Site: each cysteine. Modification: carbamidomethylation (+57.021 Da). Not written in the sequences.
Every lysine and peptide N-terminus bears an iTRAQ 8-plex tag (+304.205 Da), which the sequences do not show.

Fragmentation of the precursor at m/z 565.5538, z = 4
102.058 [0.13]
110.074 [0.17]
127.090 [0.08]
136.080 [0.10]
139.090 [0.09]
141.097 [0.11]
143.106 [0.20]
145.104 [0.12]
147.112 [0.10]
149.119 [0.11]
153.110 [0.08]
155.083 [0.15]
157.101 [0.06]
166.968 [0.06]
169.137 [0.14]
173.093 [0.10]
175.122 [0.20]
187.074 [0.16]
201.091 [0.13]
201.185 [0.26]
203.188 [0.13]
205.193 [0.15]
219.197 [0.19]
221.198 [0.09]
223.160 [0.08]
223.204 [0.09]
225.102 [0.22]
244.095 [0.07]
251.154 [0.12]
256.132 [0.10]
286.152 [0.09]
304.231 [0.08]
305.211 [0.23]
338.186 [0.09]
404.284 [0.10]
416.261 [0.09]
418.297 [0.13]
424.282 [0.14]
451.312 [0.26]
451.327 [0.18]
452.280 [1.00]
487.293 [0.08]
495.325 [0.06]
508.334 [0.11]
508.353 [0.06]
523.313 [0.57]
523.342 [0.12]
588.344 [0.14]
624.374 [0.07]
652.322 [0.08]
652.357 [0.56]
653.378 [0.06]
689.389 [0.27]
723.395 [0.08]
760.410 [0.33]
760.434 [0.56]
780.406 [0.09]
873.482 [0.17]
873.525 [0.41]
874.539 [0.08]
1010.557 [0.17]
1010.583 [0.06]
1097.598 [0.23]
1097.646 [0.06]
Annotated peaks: 110.074 -> immonium H; 173.093 -> internal AT; 175.122 -> y1; 286.152 -> y2-NH3; 305.211 -> tag ion; 416.261 -> y3; 424.282 -> a1; 452.280 -> b1; 487.293 -> y4; 495.325 -> a2; 523.313 -> b2; 588.344 -> y5; 624.374 -> a3; 652.357 -> b3; 689.389 -> y6; 723.395 -> b4; 760.410 -> y15-NH3(2+); 760.434 -> y7; 780.406 -> b5; 873.525 -> y8; 1010.583 -> y9; 1097.598 -> y10
Possible identities:
#1 FAEAGEGPVSHLATTALQR: confident, 99%
PTMs: only the fixed ones
Molecular formula: C92[13C]7H159N28[15N]O31
Calculated mass: 2258.1962 Da
Precursor mass error: -4.5 ppm
Matched intensity: 52%
Cleavages seen: 14 of 18
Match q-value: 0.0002
Residues the ladder does not order: E6-V9, L17-Q18

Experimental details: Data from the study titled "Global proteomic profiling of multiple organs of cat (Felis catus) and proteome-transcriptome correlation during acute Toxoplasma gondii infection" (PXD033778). Sample source (organism): Felis catus. Recorded for this sample: time: 7 days post-infection. Protease for the digest: trypsin. Acquisition instrument: TripleTOF 5600.